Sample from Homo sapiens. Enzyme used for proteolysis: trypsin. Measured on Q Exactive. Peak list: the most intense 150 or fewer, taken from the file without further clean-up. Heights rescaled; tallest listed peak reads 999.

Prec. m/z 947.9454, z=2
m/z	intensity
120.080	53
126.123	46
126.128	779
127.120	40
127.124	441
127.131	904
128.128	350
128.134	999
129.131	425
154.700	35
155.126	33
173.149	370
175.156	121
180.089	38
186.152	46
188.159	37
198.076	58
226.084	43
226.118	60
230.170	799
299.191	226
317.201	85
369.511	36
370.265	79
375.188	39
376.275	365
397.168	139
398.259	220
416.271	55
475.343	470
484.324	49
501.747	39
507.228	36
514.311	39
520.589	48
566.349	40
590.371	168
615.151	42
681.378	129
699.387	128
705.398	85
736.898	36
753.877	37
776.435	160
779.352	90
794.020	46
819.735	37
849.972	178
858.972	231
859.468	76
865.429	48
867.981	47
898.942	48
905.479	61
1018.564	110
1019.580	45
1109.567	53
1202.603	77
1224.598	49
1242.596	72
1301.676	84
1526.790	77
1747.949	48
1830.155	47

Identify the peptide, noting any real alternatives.
(+229.16)-S(+79.97)VVS(+79.97)DLEADDVK(+229.16) [very strong, 99%]

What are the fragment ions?
126.12 is reporter | 126.13 is reporter | 127.12 is reporter | 127.12 is reporter | 127.13 is reporter | 128.13 is reporter | 128.13 is reporter | 129.13 is reporter | 230.17 is intact tag | 376.28 is y1+ | 397.17 is b1+ | 398.26 is b2-H3PO4+ | 475.34 is y2+ | 590.37 is y3+ | 705.40 is y4+ | 776.44 is y5+ | 779.35 is b5-H3PO4+ | 905.48 is y6+ | 1018.56 is y7+ | 1202.60 is y9-H3PO4+ | 1301.68 is y10-H3PO4+

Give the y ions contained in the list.
y1, y2, y3, y4, y5, y6 and y7.

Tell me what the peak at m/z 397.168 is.
That peak, m/z 397.168, is b1+: the first residue (S), charge 1+.

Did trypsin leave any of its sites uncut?
No missed cleavages.

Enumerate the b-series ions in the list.
b1.